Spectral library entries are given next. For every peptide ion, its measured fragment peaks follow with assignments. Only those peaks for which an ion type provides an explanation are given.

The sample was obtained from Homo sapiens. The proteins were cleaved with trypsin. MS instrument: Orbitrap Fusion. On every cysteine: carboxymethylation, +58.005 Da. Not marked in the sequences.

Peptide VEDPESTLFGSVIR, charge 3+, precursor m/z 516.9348
Masse 175.118 Int. 77 <y1>
Masse 177.103 Int. 36 <FG-CO internal>
Masse 199.107 Int. 32 <PE-CO internal>
Masse 201.123 Int. 86 <a2>
Masse 205.097 Int. 39 <FG internal>
Masse 227.102 Int. 75 <PE internal>
Masse 229.117 Int. 79 <b2>
Masse 271.175 Int. 49 <y2-NH3>
Masse 288.202 Int. 64 <y2>
Masse 314.136 Int. 70 <PES internal>
Masse 339.701 Int. 42 <y6++>
Masse 342.128 Int. 35 <EDP internal>
Masse 344.146 Int. 62 <b3>
Masse 387.270 Int. 63 <y3>
Masse 474.303 Int. 188 <y4>
Masse 513.310 Int. 57 <y5-H2O>
Masse 531.325 Int. 940 <y5>
Masse 570.239 Int. 78 <b5>
Masse 639.264 Int. 75 <b6-H2O>
Masse 660.377 Int. 38 <y6-H2O>
Masse 661.364 Int. 42 <y6-NH3>
Masse 678.393 Int. 999 <y6>
Masse 740.308 Int. 186 <b7-H2O>
Masse 758.319 Int. 232 <b7>
Masse 791.471 Int. 101 <y7>
Masse 853.387 Int. 88 <b8-H2O>
Masse 871.405 Int. 129 <b8>
Est. probability: 99%

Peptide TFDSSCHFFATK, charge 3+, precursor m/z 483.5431
Masse 129.101 Int. 141 <y1-H2O>
Masse 130.085 Int. 75 <y1-NH3>
Masse 147.112 Int. 155 <y1>
Masse 175.070 Int. 60 <SS internal>
Masse 221.127 Int. 999 <a2>
Masse 248.160 Int. 154 <y2>
Masse 249.122 Int. 83 <b2>
Masse 319.197 Int. 154 <y3>
Masse 466.265 Int. 116 <y4>
Masse 499.723 Int. 79 <y8++>
Masse 543.239 Int. 367 <y9++>
Masse 591.742 Int. 90 <y10-H2O++>
Masse 600.752 Int. 266 <y10++>
Masse 613.334 Int. 155 <y5>
Masse 674.290 Int. 73 <y11++>
Est. probability: 99%

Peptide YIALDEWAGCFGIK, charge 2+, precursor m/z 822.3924
Masse 136.075 Int. 348 <imm. Y>
Masse 157.134 Int. 66 <IA-CO internal>
Masse 185.128 Int. 73 <IA internal>
Masse 249.159 Int. 999 <a2>
Masse 277.154 Int. 568 <b2>
Masse 317.217 Int. 54 <y3>
Masse 348.191 Int. 487 <b3>
Masse 464.289 Int. 90 <y4>
Masse 625.298 Int. 59 <y5>
Masse 682.325 Int. 375 <y6>
Masse 753.358 Int. 384 <y7>
Masse 939.441 Int. 365 <y8>
Masse 1068.481 Int. 283 <y9>
Masse 1183.506 Int. 635 <y10>
Masse 1296.591 Int. 340 <y11>
Masse 1367.624 Int. 861 <y12>
Est. probability: 99%

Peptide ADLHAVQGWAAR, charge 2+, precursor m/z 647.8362
Masse 175.117 Int. 72 <y1>
Masse 209.101 Int. 70 <HA internal>
Masse 223.154 Int. 44 <LH-CO internal>
Masse 246.156 Int. 31 <y2>
Masse 251.149 Int. 135 <LH internal>
Masse 300.162 Int. 24 <y3-NH3>
Masse 317.191 Int. 58 <y3>
Masse 322.186 Int. 56 <LHA internal>
Masse 409.218 Int. 184 <a4>
Masse 421.253 Int. 33 <LHAV internal>
Masse 437.213 Int. 274 <b4>
Masse 480.254 Int. 88 <a5>
Masse 498.261 Int. 619 <y9++>
Masse 503.269 Int. 41 <y4>
Masse 508.250 Int. 300 <b5>
Masse 554.803 Int. 374 <y10++>
Masse 560.291 Int. 238 <y5>
Masse 579.323 Int. 27 <a6>
Masse 607.318 Int. 134 <b6>
Masse 612.312 Int. 45 <y11++>
Masse 638.829 Int. 95 <precursor-H2O++>
Masse 671.321 Int. 41 <y6-NH3>
Masse 688.350 Int. 402 <y6>
Masse 735.373 Int. 53 <b7>
Masse 787.418 Int. 605 <y7>
Masse 858.455 Int. 999 <y8>
Masse 978.477 Int. 31 <b9>
Masse 995.510 Int. 170 <y9>
Masse 1049.504 Int. 30 <b10>
Est. probability: 99%